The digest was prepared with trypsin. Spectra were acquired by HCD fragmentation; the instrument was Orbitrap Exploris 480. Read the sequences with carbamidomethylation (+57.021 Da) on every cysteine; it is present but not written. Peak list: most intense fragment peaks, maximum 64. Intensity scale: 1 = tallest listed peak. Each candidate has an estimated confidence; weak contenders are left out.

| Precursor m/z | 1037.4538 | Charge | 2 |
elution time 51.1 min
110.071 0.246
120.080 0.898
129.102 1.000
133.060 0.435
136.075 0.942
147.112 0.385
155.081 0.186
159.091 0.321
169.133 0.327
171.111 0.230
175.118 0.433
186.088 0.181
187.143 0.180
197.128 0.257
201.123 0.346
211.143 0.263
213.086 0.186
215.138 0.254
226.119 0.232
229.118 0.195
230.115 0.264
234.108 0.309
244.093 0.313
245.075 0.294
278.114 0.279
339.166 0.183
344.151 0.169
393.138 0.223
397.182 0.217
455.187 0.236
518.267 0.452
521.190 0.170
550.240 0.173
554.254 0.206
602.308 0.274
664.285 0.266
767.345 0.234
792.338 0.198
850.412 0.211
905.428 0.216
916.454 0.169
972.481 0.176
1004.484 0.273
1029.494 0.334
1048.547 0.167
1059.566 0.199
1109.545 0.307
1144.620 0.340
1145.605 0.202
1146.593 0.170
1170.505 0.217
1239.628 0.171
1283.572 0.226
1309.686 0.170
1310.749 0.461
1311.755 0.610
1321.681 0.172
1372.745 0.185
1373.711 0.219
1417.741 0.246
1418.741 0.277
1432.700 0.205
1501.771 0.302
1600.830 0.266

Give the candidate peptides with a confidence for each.
* YNDQFVTDWLQGGAGTSTN, probability 0.99

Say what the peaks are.
133.060: y1, 234.108: y2, 550.240: y6, 664.285: y8, 792.338: y9, 905.428: y10, 278.114: b2, 393.138: b3, 521.190: b4, 767.345: b6, 186.088: GGA internal, 120.080: immonium F, 136.075: immonium Y, 159.091: immonium W

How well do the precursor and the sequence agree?
The deviation from the calculated m/z of 1037.4611 is -7.0 ppm.

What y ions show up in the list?
y1, y2, y6, y8, y9 and y10.

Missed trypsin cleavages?
None.

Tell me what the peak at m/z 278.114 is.
The ion b2 gives the peak at m/z 278.114; it corresponds to the first 2 residues (YN), charge 1+.